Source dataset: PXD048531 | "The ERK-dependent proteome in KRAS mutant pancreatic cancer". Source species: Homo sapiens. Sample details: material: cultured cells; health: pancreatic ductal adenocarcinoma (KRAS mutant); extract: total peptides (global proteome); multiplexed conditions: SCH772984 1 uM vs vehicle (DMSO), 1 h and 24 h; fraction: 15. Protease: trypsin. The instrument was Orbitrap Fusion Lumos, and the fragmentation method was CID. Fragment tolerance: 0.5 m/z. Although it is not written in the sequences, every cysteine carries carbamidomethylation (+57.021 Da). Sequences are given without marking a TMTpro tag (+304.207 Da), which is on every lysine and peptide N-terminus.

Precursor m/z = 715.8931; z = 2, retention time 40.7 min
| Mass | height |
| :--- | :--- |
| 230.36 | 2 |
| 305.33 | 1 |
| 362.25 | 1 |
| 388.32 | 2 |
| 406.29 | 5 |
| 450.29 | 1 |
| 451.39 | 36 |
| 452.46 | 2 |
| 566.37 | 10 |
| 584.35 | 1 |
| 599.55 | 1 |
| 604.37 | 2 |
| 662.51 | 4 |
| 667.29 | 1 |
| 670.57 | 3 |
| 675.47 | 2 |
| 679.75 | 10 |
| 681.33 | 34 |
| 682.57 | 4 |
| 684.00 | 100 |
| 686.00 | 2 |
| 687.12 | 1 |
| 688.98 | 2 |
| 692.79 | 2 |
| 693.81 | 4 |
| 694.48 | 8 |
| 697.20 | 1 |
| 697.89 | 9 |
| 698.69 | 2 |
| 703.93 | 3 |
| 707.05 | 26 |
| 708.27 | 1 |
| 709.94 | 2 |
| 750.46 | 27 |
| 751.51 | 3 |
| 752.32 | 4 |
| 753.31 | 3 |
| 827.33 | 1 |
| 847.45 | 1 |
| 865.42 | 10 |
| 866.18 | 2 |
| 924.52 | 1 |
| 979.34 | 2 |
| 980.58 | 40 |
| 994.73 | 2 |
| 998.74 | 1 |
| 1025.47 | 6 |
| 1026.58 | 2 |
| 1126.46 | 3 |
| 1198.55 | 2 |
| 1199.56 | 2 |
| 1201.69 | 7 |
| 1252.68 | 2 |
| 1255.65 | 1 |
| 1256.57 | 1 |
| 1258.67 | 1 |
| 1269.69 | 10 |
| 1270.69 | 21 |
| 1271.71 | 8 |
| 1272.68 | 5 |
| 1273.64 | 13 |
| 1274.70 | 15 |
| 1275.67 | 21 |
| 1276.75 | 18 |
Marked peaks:
- y1, 451.39
- y4, 750.46
- y6, 1025.47
- b1, 406.29
- b3, 681.33
- b4, 752.32
- b6, 980.58
- y3-17, 662.51
- y2 or b2, 566.37
- y5 or b5, 865.42
- prec-18(2+), 707.05
- y1 13C, 452.46
- y4 13C, 751.51
- b4 13C, 753.31
- y6 13C, 1026.58
Leading candidate: TCDALDK [very strong]
Modifications: only the fixed ones; Elemental formula: C48[13C]14H105N11[15N]4O20S; Precursor mass error: -1.1 ppm; Explained intensity: 41%; Protein match: Polypeptide N-acetylgalactosaminyltransferase 4 (GALNT4, Q8N4A0); Position in protein: 564-570; Precursor neutral mass: 1429.772 Da; Residues whose order the peaks leave open: C2-D3, L5-D6